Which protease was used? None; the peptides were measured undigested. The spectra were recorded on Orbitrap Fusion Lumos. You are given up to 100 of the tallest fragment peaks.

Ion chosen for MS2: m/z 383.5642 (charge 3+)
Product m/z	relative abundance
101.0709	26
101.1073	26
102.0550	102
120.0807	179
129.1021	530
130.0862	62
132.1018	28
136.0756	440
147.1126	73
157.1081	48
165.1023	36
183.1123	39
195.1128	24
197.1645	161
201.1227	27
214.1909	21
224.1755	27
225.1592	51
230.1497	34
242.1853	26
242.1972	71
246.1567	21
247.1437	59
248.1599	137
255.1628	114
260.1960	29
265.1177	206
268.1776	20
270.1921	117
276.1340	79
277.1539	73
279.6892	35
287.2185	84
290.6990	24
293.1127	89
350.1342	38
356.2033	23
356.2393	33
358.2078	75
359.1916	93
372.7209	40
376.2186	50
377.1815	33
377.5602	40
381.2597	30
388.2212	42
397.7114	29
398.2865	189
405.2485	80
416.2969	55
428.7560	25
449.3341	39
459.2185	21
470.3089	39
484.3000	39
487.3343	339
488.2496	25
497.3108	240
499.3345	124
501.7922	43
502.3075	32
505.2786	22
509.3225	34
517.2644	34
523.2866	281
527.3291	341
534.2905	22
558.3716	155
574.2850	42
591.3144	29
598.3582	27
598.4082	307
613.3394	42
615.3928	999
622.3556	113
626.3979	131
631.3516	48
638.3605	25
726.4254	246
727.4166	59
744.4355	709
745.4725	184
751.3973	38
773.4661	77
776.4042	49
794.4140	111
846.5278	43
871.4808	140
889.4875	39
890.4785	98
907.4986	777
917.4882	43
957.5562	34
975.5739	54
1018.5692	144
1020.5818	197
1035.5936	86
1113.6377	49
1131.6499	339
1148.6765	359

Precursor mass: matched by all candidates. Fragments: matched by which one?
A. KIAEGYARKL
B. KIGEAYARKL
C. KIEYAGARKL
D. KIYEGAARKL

KIYEGAARKL, listed as D. The number of matched b and y ions is 8 for A, 8 for B, 10 for C and 16 for D.

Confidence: 99%
Assigned peaks:
mz,ion
101.1073,a(1)
102.0550,immonium E
132.1018,y(1)
136.0756,immonium Y
214.1909,a(2)
224.1755,b(2)-H2O
225.1592,b(2)-NH3
242.1853,b(2)
260.1960,y(2)
265.1177,internal YE-CO
277.1539,internal IY
279.6892,y(5) 2+
293.1127,internal YE
350.1342,internal YEG
356.2033,internal GAAR
356.2393,internal ARK
372.7209,y(7) 2+
377.5602,precursor-H2O 3+
388.2212,b(3)-NH3
398.2865,y(3)-H2O
405.2485,b(3)
416.2969,y(3)
470.3089,y(4)-NH3
487.3343,y(4)
501.7922,y(9)-H2O 2+
517.2644,b(4)-NH3
534.2905,b(4)
558.3716,y(5)
574.2850,b(5)-NH3
591.3144,b(5)
615.3928,y(6)
726.4254,y(7)-H2O
744.4355,y(7)
871.4808,b(8)-H2O
889.4875,b(8)
890.4785,y(8)-NH3
907.4986,y(8)
1020.5818,y(9)
1148.6765,precursor